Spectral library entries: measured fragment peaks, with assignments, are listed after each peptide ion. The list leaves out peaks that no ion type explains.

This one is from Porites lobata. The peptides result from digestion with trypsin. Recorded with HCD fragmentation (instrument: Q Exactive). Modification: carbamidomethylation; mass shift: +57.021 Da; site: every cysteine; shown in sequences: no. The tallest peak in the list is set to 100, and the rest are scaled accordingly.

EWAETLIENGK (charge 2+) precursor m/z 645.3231
129.1023		24 <y1-H2O>
130.0863		24 <y1-NH3>
147.1127		25 <y1>
204.1343		21 <y2>
288.1342		76 <a2>
298.1184		100 <b2-H2O>
316.1293		24 <b2>
318.1769		51 <y3>
369.1560		38 <b3-H2O>
429.2094		25 <y4-H2O>
447.2198		70 <y4>
560.3035		72 <y5>
673.3875		44 <y6>
774.4349		78 <y7>
974.5140		68 <y9>
Certainty: 99%

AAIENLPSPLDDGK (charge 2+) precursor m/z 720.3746
129.1023		11 <y1-H2O>
147.1128		10 <y1>
185.1284		11 <int. AI>
204.1345		7 <y2>
211.1441		11 <int. LP>
228.1343		9 <int. NL>
243.1339		13 <int. IE>
244.0927		8 <int. EN>
256.1654		15 <b3>
319.1612		7 <y3>
357.1766		16 <y7-H2O(2+)>
434.1879		7 <y4>
441.1982		7 <int. PLDD>
482.2242		20 <b5-NH3>
499.2510		9 <b5>
612.3348		14 <b6>
644.3248		29 <y6>
810.3987		7 <y8-H2O>
828.4092		100 <y8>
941.4924		8 <y9>
1055.5391		12 <y10>
1184.5770		8 <y11>
Certainty: 99%

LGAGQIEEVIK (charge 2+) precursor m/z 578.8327
84.0450		7 <imm(E-H2O)>
84.0814		7 <imm(K-NH3)>
86.0970		100 <imm(L/I)>
101.0713		15 <imm(Q)>
129.0659		7 <int. GA>
129.1023		14 <y1-H2O>
130.0863		10 <y1-NH3>
143.1179		8 <a2>
147.1127		22 <y1>
171.1127		32 <b2>
185.1648		27 <int. VI-CO>
186.0871		11 <int. GQ>
213.1596		18 <int. VI>
242.1497		8 <b3>
260.1966		7 <y2>
617.3505		8 <y5>
730.4343		13 <y6>
915.5140		9 <y8>
1043.5712		8 <y10>
Certainty: 99%

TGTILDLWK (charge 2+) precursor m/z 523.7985
74.0607		96 <a1>
84.0814		13 <imm(K-NH3)>
86.0970		96 <imm(L/I)>
129.1023		37 <y1-H2O>
130.0865		20 <y1-NH3>
131.0816		36 <a2>
147.1128		39 <y1>
159.0764		73 <b2>
159.0915		35 <imm(W)>
187.1440		42 <int. TI-CO>
197.1283		23 <int. TI-H2O>
215.1389		19 <int. TI>
242.1133		30 <b3-H2O>
260.1238		37 <b3>
300.1711		9 <int. LW>
333.1917		48 <y2>
342.2020		17 <int. ILD>
355.1970		11 <b4-H2O>
446.2761		31 <y3>
464.2690		34 <y8-H2O(2+)>
514.7922		10 <precursor-H2O(2+)>
561.3033		34 <y4>
674.3865		100 <y5>
787.4716		34 <y6>
888.5183		15 <y7>
945.5381		8 <y8>
Certainty: 99%

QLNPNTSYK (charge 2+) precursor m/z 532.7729
84.0449		29 <imm(Q-NH3)>
84.0814		29 <imm(K-NH3)>
86.0970		98 <imm(L/I)>
87.0558		50 <imm(N)>
101.0714		31 <a1>
129.1023		61 <y1-H2O>
130.0863		29 <y1-NH3>
136.0757		45 <imm(Y)>
147.1128		63 <y1>
212.1028		15 <int. NP>
214.1548		66 <a2>
224.1393		41 <b2-H2O>
225.1232		35 <b2-NH3>
242.1497		33 <b2>
310.1756		16 <y2>
338.1820		29 <b3-H2O>
339.1663		31 <b3-NH3>
355.1792		46 <y6(2+)>
498.2551		16 <y4>
523.7673		85 <precursor-H2O(2+)>
612.2979		15 <y5>
709.3513		100 <y6>
823.3943		50 <y7>
Certainty: 99%